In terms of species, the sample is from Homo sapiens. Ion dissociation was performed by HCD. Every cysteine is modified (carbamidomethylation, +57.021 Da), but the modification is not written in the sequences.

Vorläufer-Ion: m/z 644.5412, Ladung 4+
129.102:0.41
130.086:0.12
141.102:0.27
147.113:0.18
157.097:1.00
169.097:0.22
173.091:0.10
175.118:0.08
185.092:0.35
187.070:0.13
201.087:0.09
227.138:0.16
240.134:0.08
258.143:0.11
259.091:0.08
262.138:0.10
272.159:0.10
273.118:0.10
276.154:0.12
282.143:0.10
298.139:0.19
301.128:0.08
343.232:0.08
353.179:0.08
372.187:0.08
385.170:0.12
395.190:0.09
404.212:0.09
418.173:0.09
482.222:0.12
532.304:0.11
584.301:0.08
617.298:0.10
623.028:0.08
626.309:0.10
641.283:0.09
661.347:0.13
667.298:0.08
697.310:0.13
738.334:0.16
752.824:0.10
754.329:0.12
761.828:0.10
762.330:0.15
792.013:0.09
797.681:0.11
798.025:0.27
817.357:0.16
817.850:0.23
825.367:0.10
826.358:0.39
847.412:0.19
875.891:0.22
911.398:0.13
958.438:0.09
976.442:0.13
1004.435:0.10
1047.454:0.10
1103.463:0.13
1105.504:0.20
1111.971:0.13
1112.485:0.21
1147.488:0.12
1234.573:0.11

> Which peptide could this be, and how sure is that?
SPPAESGQAVEECKEEGEEKQEK
P(correct): 99%

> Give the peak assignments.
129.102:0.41 y1-H2O
130.086:0.12 y1-NH3
141.102:0.27 PA-CO internal
147.113:0.18 y1
157.097:1.00 a2
169.097:0.22 PA internal
173.091:0.10 AE-CO internal
175.118:0.08 unassigned
185.092:0.35 b2
187.070:0.13 EG internal
201.087:0.09 AE internal
227.138:0.16 unassigned
240.134:0.08 unassigned
258.143:0.11 y2-H2O
259.091:0.08 EE internal
262.138:0.10 unassigned
272.159:0.10 unassigned
273.118:0.10 SGQ internal
276.154:0.12 y2
282.143:0.10 b3
298.139:0.19 PAE internal
301.128:0.08 unassigned
343.232:0.08 unassigned
353.179:0.08 b4
372.187:0.08 unassigned
385.170:0.12 PAES internal
395.190:0.09 PPAE internal
404.212:0.09 y3
418.173:0.09 ECK internal
482.222:0.12 b5
532.304:0.11 y4
584.301:0.08 unassigned
617.298:0.10 y10++
623.028:0.08 unassigned
626.309:0.10 unassigned
641.283:0.09 unassigned
661.347:0.13 y5
667.298:0.08 unassigned
697.310:0.13 y11++
738.334:0.16 unassigned
752.824:0.10 y12-H2O++
754.329:0.12 b8
761.828:0.10 y12++
762.330:0.15 y12++ 13C
792.013:0.09 unassigned
797.681:0.11 y21+++
798.025:0.27 unassigned
817.357:0.16 y13-H2O++
817.850:0.23 y13-NH3++
825.367:0.10 b9
826.358:0.39 y13++
847.412:0.19 y7
875.891:0.22 y14++
911.398:0.13 y15++
958.438:0.09 y8-H2O
976.442:0.13 y8
1004.435:0.10 unassigned
1047.454:0.10 y18++
1103.463:0.13 y19-NH3++
1105.504:0.20 y9
1111.971:0.13 y19++
1112.485:0.21 unassigned
1147.488:0.12 y20++
1234.573:0.11 unassigned

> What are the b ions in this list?
b2, b3, b4, b5, b8 and b9.

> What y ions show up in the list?
y1, y2, y3, y4, y5, y7, y8, y9, y10, y11, y12, y13, y14, y15, y18, y19, y20 and y21.